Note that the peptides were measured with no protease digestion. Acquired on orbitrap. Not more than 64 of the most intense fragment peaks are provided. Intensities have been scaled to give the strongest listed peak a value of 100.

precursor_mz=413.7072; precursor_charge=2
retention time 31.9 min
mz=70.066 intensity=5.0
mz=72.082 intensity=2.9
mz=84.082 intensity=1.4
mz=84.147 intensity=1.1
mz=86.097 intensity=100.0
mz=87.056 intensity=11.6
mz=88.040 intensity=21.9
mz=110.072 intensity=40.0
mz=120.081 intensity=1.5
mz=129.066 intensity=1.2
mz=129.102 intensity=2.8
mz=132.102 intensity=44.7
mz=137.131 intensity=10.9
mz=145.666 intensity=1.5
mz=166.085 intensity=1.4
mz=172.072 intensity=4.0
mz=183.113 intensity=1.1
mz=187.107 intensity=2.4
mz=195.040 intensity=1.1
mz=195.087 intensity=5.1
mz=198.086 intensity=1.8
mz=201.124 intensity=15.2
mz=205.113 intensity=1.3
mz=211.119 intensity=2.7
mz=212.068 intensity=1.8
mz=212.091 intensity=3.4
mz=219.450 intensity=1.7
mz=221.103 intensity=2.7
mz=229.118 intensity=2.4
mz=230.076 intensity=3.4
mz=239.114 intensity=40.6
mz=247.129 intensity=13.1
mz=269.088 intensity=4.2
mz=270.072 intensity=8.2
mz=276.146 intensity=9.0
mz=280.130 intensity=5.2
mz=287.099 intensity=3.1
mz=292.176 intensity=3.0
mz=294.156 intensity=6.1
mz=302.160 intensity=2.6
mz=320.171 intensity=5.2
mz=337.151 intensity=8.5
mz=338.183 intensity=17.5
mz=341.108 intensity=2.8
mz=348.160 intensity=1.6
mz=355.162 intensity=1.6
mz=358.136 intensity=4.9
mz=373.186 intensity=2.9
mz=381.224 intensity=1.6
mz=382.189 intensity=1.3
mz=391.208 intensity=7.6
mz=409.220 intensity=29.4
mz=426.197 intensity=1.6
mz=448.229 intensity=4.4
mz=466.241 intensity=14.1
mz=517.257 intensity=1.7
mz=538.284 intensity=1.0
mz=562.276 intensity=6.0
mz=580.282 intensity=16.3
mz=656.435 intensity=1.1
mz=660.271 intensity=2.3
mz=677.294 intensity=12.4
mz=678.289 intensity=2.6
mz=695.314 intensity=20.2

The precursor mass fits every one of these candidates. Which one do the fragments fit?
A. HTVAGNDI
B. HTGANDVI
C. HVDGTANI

Option A.

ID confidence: almost certain
Labelled peaks: V immonium 72.082; L/I immonium 86.097; N immonium 87.056; D immonium 88.040; H immonium 110.072; internal AG 129.066; y1 132.102; internal GN 172.072; internal TV-18 183.113; internal TV 201.124; b4^2+ 205.113; a2 211.119; b2-18 221.103; y2-18 229.118; internal ND 230.076; b2 239.114; y2 247.129; internal GND 287.099; b3-18 320.171; b3 338.183; b7^2+ 348.160; internal AGND 358.136; a4 381.224; b4-18 391.208; b4 409.220; b5-18 448.229; b5 466.241; b6-18 562.276; b6 580.282; b7-17 678.289; b7 695.314